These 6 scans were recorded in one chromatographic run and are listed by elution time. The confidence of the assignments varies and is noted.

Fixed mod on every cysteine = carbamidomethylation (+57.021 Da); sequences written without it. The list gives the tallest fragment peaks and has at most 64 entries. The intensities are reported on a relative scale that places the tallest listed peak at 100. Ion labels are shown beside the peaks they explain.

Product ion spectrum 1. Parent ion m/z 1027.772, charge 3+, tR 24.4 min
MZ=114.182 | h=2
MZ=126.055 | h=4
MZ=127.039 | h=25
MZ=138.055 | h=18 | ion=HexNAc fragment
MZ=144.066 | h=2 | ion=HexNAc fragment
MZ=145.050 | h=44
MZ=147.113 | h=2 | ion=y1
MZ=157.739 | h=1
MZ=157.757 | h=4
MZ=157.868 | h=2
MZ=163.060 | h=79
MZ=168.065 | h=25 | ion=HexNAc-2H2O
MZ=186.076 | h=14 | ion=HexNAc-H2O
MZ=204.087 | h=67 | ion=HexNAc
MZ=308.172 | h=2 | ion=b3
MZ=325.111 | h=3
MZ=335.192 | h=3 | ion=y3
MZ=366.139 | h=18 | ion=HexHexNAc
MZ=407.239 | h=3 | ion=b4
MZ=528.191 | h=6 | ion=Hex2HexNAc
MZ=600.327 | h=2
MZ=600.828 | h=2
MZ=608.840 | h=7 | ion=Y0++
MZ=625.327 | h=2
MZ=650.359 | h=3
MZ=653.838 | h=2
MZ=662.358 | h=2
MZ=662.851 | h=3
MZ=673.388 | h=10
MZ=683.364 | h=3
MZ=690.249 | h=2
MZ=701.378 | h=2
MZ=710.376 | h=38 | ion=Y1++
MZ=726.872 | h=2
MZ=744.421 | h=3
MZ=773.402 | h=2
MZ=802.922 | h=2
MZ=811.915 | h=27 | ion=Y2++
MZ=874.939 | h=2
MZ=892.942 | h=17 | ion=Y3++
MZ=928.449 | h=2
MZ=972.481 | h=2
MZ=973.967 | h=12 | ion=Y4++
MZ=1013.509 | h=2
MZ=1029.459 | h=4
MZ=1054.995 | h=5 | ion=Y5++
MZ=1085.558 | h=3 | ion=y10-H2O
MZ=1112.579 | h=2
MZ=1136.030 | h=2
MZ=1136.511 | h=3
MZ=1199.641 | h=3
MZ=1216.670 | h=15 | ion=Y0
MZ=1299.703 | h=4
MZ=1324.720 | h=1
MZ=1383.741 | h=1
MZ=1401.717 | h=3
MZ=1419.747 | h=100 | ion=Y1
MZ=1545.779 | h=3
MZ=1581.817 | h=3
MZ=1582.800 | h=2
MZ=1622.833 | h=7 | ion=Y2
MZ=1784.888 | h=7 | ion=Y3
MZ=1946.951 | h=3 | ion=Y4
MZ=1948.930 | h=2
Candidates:
- LGHVN[Glycan:HexNAc2Hex9]FTISTK (fairly high)
Formula: C125H205N17O71 | Calculated mass: 3080.2953 Da | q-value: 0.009 | Measured neutral mass: 3080.294 Da

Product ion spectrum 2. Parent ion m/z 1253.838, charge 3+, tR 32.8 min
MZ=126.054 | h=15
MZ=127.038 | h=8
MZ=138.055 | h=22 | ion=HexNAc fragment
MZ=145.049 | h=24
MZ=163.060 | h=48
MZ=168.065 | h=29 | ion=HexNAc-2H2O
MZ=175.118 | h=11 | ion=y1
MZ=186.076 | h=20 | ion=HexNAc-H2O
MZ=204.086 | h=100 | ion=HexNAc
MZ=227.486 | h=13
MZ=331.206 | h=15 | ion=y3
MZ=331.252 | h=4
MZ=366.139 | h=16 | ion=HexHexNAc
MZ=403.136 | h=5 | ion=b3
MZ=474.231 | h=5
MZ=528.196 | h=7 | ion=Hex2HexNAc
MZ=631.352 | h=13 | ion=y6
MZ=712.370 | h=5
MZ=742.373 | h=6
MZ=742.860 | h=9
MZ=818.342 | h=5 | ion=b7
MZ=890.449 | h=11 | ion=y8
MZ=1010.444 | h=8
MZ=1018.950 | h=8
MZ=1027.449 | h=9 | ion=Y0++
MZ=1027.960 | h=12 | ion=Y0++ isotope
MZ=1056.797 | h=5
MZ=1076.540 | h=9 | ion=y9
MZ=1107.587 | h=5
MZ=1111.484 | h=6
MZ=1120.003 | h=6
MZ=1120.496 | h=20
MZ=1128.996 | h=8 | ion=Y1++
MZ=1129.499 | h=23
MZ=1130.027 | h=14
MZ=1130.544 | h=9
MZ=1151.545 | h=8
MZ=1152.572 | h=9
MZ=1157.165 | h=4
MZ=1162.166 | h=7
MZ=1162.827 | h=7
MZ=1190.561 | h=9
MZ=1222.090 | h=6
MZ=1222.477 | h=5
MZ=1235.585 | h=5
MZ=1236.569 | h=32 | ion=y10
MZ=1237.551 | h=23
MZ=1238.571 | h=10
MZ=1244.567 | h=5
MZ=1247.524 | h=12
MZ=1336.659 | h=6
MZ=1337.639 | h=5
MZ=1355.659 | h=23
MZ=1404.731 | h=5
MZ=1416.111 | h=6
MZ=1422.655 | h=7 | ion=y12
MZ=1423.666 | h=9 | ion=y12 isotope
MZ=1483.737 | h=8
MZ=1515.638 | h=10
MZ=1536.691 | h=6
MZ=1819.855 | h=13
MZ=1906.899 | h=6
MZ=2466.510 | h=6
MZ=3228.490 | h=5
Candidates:
- QCNQTSVCWCVNSVGVR carrying about 1705 Da of N-glycan of unsettled composition, taking the precursor as the M+1 isotope peak (fairly high)
Measured neutral mass: 3758.492 Da

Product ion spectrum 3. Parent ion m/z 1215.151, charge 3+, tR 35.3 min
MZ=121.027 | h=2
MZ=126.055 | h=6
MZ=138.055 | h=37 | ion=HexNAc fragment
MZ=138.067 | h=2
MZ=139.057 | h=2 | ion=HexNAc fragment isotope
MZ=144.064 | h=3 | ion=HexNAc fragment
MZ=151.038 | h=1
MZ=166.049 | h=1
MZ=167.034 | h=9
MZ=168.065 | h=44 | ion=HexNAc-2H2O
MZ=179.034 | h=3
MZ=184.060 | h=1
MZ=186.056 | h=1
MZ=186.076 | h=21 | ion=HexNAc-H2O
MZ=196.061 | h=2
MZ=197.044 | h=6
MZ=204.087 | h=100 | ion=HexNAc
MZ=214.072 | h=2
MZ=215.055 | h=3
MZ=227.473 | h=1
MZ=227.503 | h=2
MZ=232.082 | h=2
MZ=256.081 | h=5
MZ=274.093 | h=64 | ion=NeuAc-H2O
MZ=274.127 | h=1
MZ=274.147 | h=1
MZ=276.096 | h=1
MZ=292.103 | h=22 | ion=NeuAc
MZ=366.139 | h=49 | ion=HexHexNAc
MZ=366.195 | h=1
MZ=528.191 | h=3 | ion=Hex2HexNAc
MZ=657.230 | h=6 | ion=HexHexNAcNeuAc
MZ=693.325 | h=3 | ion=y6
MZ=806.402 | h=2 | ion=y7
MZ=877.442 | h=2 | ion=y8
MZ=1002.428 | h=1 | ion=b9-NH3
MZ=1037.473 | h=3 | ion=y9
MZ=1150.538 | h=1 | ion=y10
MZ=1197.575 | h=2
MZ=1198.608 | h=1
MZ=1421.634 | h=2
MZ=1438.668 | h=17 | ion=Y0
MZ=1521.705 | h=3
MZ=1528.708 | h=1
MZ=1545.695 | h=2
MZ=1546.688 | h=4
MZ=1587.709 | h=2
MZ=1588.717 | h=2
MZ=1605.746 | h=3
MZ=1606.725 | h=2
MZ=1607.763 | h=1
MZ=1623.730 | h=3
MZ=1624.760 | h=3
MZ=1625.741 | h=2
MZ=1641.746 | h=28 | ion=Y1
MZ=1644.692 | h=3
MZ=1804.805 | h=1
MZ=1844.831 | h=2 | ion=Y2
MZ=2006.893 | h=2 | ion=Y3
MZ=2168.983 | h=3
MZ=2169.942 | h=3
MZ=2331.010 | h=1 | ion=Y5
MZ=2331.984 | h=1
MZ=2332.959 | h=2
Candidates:
- N[Glycan:HexNAc4Hex5NeuAc2]SSLCALCIGSEK (fairly high)
Formula: C141H235N23O83S2 | Calculated mass: 3642.4316 Da | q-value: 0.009 | Measured neutral mass: 3642.431 Da

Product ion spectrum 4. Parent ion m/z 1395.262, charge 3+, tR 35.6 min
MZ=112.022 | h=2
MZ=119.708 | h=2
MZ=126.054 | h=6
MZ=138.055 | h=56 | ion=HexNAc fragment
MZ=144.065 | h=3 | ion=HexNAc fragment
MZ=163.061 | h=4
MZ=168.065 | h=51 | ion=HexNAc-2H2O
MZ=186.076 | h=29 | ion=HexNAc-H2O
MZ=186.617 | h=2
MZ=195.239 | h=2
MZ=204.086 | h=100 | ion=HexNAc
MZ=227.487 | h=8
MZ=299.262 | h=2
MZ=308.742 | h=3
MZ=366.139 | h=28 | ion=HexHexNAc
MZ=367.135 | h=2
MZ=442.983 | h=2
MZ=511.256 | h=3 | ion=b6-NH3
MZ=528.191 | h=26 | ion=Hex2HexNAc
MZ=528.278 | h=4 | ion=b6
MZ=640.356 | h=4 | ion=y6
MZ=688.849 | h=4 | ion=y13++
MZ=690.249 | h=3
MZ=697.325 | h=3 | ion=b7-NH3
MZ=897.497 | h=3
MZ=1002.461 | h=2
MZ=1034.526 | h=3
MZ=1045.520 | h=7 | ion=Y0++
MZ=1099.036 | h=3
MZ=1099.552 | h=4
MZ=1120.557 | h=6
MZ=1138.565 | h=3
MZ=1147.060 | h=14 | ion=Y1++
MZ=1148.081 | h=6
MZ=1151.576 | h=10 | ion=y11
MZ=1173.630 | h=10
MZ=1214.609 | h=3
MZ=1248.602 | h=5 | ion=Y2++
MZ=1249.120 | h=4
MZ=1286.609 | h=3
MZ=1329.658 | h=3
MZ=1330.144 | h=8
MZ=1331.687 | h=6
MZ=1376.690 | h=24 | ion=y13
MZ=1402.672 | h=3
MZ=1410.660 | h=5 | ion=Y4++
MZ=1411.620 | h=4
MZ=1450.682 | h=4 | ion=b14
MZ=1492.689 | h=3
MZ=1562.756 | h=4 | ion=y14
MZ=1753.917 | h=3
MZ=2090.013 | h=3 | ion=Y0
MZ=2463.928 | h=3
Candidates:
- NASAALWPQPGLEDHGLASR carrying about 2093 Da of N-glycan of unsettled composition, taking the precursor as the M+1 isotope peak (fairly high)
Measured neutral mass: 4182.764 Da

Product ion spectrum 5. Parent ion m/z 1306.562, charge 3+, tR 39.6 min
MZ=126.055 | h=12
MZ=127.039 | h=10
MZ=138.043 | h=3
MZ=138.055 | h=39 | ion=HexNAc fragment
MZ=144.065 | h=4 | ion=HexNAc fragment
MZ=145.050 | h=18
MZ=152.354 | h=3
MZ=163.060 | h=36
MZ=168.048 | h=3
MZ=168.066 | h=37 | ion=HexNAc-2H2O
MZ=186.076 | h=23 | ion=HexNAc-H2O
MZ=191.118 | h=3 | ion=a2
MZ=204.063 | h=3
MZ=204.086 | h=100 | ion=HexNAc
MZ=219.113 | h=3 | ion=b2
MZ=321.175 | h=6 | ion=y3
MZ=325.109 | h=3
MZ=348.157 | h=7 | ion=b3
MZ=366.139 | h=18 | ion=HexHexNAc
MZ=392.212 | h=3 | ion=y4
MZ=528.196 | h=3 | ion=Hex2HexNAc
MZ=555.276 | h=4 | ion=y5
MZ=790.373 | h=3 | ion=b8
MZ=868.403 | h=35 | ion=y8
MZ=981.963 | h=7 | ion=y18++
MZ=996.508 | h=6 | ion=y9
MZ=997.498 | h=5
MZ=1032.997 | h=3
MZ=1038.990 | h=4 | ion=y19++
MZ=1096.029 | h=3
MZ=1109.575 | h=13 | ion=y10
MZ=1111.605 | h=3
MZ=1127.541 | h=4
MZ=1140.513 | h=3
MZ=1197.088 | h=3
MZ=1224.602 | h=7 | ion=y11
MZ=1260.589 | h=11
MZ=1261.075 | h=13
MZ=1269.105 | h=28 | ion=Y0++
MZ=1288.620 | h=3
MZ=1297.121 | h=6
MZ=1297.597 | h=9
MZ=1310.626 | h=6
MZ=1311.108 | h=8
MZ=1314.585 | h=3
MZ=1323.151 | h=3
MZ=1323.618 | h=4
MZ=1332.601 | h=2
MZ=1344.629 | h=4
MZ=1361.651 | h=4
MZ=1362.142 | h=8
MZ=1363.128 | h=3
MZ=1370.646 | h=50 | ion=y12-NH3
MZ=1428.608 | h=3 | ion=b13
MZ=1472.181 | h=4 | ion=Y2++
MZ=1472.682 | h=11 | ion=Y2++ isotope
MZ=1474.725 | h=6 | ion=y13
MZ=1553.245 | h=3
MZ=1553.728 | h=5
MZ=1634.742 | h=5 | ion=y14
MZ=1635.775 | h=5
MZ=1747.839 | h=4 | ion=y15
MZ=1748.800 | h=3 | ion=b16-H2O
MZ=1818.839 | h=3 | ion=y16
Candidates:
- FAEIN[Glycan:HexNAc2Hex6]GSALCSYDLKPSEYASSK selected as M+2 (fairly high)
Formula: C163H255N29O79S | Calculated mass: 3914.6549 Da | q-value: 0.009 | Measured neutral mass: 3916.664 Da (M+2 peak)

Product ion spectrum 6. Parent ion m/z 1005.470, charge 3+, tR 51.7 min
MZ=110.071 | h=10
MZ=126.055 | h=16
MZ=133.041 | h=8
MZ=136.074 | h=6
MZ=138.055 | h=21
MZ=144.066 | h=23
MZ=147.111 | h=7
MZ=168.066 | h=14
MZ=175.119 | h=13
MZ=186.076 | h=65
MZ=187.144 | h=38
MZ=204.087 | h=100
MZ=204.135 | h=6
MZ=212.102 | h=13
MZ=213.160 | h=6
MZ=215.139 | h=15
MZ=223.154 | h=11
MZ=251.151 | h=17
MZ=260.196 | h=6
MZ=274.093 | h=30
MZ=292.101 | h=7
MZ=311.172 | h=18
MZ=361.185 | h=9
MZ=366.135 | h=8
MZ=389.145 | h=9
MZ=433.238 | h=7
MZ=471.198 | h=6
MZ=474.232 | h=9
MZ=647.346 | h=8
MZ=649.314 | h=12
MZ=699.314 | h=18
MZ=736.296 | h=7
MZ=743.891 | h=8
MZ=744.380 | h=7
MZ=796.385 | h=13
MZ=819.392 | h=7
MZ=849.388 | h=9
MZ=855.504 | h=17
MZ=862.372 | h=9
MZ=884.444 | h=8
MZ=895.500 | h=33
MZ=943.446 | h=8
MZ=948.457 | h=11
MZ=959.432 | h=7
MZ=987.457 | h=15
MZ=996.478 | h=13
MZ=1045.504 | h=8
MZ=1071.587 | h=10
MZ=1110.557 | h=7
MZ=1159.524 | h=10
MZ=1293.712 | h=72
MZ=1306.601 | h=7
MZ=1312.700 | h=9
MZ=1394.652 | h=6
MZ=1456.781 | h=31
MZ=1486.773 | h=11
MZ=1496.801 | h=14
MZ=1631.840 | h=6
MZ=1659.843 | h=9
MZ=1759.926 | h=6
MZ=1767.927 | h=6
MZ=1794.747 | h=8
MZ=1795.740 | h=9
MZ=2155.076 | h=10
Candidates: unknown
Measured neutral mass: 3013.388 Da

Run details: Sample origin: Bos taurus. Conditions of this sample: strain: Holstein; material: rumen epithelium. Protease: trypsin. Fragment spectra were generated by HCD and measured on Q Exactive HF.